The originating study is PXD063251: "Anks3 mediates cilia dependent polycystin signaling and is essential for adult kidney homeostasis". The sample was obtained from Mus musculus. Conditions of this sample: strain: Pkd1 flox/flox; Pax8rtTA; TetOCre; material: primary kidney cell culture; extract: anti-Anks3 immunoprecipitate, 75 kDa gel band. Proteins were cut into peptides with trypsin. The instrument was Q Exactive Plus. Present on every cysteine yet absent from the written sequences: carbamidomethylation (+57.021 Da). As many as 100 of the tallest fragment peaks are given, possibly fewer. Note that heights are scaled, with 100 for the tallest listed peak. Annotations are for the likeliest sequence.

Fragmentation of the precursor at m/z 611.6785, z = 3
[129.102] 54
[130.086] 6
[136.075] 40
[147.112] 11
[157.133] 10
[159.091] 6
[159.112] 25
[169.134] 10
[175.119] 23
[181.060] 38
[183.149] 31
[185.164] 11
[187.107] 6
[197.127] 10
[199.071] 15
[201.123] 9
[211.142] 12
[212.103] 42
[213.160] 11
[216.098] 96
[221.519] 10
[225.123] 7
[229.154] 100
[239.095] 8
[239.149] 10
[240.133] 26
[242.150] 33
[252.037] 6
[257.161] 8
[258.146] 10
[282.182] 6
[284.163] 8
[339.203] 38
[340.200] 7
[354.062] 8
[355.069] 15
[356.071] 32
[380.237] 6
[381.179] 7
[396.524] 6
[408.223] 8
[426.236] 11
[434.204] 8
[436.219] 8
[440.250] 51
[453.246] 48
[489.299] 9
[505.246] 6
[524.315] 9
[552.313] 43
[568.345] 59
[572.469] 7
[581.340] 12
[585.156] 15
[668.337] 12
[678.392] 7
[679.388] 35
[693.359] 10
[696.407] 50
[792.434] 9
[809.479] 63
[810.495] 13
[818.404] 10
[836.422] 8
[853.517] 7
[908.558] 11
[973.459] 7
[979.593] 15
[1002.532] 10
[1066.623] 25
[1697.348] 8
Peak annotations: 229.154 -> y_2, 440.250 -> y_4, 568.345 -> y_5, 696.407 -> y_6, 908.558 -> y_8, 979.593 -> y_9, 1066.623 -> y_10, 216.098 -> b_2, 426.236 -> b_4, 668.337 -> b_6, 211.142 -> y_2-H2O, 199.071 -> b_2-NH3, 408.223 -> b_4-H2O, 836.422 -> b_8-H2O, 240.133 -> int. VSA-H2O, 258.146 -> int. VSA, 339.203 -> int. QPL, 340.200 -> int. KPN, 453.246 -> int. PLQN, 552.313 -> int. PLQNV
Sequences that fit: {"SQPLQNVSAVLQKPNPL": "99%"}
Formula: C81H137N23O25 | Calculated monoisotopic mass: 1832.0156 Da | Bonds covered: 10 of 16 | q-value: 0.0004 | Organism: Mus musculus